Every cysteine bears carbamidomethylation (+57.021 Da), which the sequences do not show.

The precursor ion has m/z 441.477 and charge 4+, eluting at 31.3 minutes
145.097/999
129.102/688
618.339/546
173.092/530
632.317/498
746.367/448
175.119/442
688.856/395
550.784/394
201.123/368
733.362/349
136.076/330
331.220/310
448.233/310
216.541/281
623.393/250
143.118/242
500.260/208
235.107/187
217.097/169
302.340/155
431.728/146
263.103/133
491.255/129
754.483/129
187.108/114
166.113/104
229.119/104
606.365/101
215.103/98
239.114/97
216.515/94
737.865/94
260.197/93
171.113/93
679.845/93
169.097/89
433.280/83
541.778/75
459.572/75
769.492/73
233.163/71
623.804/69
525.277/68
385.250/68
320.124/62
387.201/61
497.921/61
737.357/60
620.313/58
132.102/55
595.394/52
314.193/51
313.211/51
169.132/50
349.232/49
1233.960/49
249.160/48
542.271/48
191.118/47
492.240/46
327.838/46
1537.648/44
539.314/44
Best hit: TAVDLYTHTFAPDRR - 99%
Modifications: none | Intensity explained: 60% | Precursor neutral mass: 1761.879 Da | Residues whose order the peaks leave open: T1-A2, T9-D13
Fragment annotation: {"y(1)": 175.119, "y(2)": 331.220, "y(2) 2+": 166.113, "y(7) 2+": 431.728, "y(8) 2+": 500.260, "y(9) 2+": 550.784, "y(10) 2+": 632.317, "y(11) 2+": 688.856, "y(11) 3+": 459.572, "y(12) 2+": 746.367, "y(12) 3+": 497.921, "b(2)": 173.092, "y(2)-H2O": 313.211, "y(2)-NH3": 314.193, "y(8)-H2O 2+": 491.255, "y(9)-H2O 2+": 541.778, "y(9)-NH3 2+": 542.271, "y(10)-NH3 2+": 623.804, "y(11)-H2O 2+": 679.845, "y(12)-H2O 2+": 737.357, "y(12)-NH3 2+": 737.865, "a(2)": 145.097, "internal AV-CO": 143.118, "internal AP": 169.097, "internal AV": 171.113, "internal VD-CO": 187.108, "internal DL-CO": 201.123, "internal VD": 215.103, "internal DL": 229.119, "internal TH": 239.114, "imm Y": 136.076}

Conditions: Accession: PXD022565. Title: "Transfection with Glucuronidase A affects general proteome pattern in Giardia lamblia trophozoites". The material is from Giardia duodenalis assemblage B. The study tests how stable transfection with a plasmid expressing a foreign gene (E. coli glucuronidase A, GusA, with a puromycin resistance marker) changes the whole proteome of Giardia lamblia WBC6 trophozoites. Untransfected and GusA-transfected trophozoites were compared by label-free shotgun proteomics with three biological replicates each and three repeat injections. Sample details: strain: WBC6; material: trophozoites; genotype: wild type (untransfected); medium: modified TYI-S-33. enzyme=trypsin. Precursors were fragmented using HCD; instrument: Q Exactive HF.